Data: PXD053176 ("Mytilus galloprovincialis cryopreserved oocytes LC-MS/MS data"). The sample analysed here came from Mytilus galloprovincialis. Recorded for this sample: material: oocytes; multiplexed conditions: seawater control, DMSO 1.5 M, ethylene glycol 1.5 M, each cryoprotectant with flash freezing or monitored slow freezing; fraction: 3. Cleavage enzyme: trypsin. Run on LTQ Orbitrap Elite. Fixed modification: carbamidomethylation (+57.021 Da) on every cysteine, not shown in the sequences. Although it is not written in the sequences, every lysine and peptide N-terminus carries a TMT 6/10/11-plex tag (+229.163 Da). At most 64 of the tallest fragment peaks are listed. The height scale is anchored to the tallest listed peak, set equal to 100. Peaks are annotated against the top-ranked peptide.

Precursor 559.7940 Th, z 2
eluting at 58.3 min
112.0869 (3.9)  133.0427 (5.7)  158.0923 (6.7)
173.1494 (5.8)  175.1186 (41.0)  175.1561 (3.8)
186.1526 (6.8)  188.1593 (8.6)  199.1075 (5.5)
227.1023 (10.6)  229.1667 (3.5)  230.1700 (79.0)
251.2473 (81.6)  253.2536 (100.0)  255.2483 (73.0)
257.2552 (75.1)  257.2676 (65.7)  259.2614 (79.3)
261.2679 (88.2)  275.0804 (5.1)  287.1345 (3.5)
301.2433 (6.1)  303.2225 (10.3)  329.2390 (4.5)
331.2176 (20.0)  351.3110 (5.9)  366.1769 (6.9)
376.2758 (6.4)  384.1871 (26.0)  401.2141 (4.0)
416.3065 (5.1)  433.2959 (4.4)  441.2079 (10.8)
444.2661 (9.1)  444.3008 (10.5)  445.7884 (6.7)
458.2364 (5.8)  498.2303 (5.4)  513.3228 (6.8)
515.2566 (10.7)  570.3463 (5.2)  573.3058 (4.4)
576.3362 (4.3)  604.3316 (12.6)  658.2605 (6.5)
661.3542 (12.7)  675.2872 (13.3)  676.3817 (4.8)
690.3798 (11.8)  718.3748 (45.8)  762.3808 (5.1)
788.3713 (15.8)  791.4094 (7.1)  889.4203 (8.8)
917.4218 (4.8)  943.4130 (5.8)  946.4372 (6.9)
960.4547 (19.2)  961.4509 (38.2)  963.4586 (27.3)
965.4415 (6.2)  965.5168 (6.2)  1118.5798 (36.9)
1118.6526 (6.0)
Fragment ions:
| m/z | ion |
|---|---|
| 175.1186 | y1 +R |
| 401.2141 | y3 +PE |
| 458.2364 | y4 +G |
| 515.2566 | y5 +G |
| 675.2872 | y6 +C |
| 788.3713 | y7 +L |
| 331.2176 | b1 +T |
| 444.3008 | b2 +L |
| 604.3316 | b3 +C |
| 661.3542 | b4 +G |
| 718.3748 | b5 +G |
| 158.0923 | y1-NH3 |
| 287.1345 | y2-NH3 |
| 384.1871 | y3-NH3 |
| 441.2079 | y4-NH3 |
| 498.2303 | y5-NH3 |
| 658.2605 | y6-NH3 |
| 303.2225 | a1 |
| 416.3065 | a2 |
| 576.3362 | a3 |
| 690.3798 | a5 |
| 1118.5798 | precursor |
| 275.0804 | int(CGG) |
| 112.0869 | Imm-R-NH3 |
| 133.0427 | Imm-C(cam) |
| 230.1700 | cleaved tag |
Peptide call: TLCGGPER
Assignment confidence: 99%
Modifications: only the fixed ones; Precursor mass error: -1.6 ppm; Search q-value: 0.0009; Observed mass: 1117.573 Da; Order not fixed by the main ion series: P6-E7